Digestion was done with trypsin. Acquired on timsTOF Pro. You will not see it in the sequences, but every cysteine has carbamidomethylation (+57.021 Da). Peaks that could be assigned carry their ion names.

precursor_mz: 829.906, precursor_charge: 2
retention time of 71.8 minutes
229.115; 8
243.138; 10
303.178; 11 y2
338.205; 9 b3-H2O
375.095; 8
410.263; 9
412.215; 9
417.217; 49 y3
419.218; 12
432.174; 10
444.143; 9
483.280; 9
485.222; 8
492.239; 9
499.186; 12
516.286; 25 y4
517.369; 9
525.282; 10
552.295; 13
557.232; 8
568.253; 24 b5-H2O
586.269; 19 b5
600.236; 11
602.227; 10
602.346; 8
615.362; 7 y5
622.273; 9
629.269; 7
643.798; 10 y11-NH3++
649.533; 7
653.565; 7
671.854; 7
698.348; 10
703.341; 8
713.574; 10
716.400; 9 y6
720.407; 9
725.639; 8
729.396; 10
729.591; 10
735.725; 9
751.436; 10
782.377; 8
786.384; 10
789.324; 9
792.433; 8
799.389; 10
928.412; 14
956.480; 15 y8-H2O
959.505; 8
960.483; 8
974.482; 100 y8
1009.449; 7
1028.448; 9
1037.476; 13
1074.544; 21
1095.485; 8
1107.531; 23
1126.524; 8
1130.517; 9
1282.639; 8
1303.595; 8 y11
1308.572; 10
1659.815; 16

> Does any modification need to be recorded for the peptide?
None.

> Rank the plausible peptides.
- ELLDDVEETVVNQR (confidence 99%)

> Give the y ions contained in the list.
y2, y3, y4, y5, y6, y8 and y11.

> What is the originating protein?
RNA-binding protein 34 (RBM34, F6QT33), residues 156 to 169.

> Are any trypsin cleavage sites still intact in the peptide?
There are none.